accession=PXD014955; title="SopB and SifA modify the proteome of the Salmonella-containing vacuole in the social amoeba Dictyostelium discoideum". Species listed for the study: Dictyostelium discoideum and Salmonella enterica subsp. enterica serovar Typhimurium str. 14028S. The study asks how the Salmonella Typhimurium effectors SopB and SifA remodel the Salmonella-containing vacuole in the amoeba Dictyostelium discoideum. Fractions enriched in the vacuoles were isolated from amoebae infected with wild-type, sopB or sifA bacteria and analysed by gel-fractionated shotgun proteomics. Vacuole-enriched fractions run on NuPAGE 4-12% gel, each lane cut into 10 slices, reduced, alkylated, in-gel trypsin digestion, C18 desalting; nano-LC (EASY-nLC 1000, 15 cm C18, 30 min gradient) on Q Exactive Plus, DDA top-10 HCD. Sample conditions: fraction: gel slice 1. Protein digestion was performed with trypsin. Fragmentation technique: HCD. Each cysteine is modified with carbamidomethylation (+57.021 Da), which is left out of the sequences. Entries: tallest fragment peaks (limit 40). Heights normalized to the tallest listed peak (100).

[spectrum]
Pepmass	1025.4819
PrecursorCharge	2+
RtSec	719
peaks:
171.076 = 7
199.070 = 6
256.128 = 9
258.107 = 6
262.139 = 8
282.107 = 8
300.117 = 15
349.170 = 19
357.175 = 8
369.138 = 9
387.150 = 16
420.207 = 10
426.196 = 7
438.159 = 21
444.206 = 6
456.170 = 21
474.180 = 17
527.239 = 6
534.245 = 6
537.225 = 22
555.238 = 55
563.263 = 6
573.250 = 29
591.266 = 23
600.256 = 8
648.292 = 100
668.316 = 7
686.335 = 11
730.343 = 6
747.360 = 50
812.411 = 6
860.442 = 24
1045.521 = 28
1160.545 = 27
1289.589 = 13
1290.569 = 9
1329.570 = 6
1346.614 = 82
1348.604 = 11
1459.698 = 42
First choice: ESTSSVIGEDGQIVGGNASDK - very strong
Modified residues: none
Formula: C82H136N24O37
Precursor error: -0.3 ppm
Share of listed intensity explained: 60%
Protein: Calcium-transporting ATPase (DDB_G0284605, Q54PE8)
Location: 386-406
Protein's organism: Dictyostelium discoideum
Precursor neutral mass: 2048.949 Da
What each peak is: b2-H2O at 199.07, y2 at 262.14, b3-H2O at 300.12, y3 at 349.17, b4-H2O at 387.15, y4 at 420.21, b5-H2O at 474.18, y5 at 534.25, b6-H2O at 573.25, y7 at 648.29, b7-H2O at 686.34, y8 at 747.36, y9 at 860.44, y11 at 1045.52, y12 at 1160.55, y13 at 1289.59, y14 at 1346.61